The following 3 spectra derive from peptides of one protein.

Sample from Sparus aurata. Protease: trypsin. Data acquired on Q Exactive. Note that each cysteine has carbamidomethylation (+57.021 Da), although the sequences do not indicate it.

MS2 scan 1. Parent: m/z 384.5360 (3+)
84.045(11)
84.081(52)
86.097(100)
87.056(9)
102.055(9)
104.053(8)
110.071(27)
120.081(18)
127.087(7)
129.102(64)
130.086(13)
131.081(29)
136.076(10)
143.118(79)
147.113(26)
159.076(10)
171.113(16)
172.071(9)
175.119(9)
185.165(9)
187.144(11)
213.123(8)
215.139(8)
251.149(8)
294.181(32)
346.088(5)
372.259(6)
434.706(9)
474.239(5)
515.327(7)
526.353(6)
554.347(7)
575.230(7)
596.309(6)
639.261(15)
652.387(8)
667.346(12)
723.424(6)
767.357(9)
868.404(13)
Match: AVITKDDDFK [firm]
Identified fragments:
immonium K-17: 84.081
immonium L/I: 86.097
immonium F: 120.081
y(1)-18: 129.102
y(1)-17: 130.086
a(2): 143.118
y(1): 147.113
b(2): 171.113
internal IT-28: 187.144
internal IT: 215.139
y(2): 294.181
internal DDD: 346.088
y(7)^2: 434.706
y(5): 639.261
y(6): 767.357
y(7): 868.404

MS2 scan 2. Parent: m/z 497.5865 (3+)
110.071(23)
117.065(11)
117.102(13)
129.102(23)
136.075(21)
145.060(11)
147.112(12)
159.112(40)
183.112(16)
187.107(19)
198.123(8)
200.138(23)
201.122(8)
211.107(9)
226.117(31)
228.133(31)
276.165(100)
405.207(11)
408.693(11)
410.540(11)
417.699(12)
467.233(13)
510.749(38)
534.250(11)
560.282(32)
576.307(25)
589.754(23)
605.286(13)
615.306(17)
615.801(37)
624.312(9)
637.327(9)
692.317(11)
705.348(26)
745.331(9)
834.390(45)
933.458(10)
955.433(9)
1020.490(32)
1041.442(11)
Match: GSVQVSVEEGKDTR [firm]
Identified fragments:
a(2): 117.065
b(2): 145.060
internal SV-28: 159.112
internal SV: 187.107
internal VQ-28: 200.138
b(3)-18: 226.117
internal VQ: 228.133
y(2): 276.165
y(7)-18^2: 408.693
y(7)^2: 417.699
y(8)^2: 467.233
y(9)^2: 510.749
y(10)^2: 560.282
y(5): 576.307
y(11)-18^2: 615.306
y(11)-17^2: 615.801
y(11)^2: 624.312
y(6): 705.348
y(7): 834.390
y(8): 933.458
b(10)-17: 955.433
y(9): 1020.490

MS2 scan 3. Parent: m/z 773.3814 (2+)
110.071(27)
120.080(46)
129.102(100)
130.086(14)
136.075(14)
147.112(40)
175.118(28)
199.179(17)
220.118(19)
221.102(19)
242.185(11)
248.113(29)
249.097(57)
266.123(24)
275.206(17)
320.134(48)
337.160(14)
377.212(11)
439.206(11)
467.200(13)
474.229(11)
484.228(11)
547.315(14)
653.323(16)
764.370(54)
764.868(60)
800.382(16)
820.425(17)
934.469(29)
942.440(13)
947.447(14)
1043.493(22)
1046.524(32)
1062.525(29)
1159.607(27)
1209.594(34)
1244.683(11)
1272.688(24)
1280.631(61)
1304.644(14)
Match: QHAFQNSWGITTR [firm]
Identified fragments:
immonium H: 110.071
immonium F: 120.080
y(1): 175.118
b(2)-18: 248.113
b(2)-17: 249.097
b(2): 266.123
b(3)-17: 320.134
b(3): 337.160
y(3): 377.212
b(4)-17: 467.200
b(4): 484.228
y(5): 547.315
parent-18^2: 764.370
parent-17^2: 764.868
y(7): 820.425
y(8): 934.469
y(9): 1062.525
y(10): 1209.594
y(11): 1280.631
Probable second peptide in the scan: RATVENEFVLLKK (2+), giving y(1) 147.112, y(2) 275.206, b(7) 800.382, b(8) 947.447, b(9) 1046.524, b(10) 1159.607, b(11) 1272.688

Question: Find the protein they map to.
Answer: Bifunctional glutamate/proline--tRNA ligase (EPRS1, A0A671YUF6).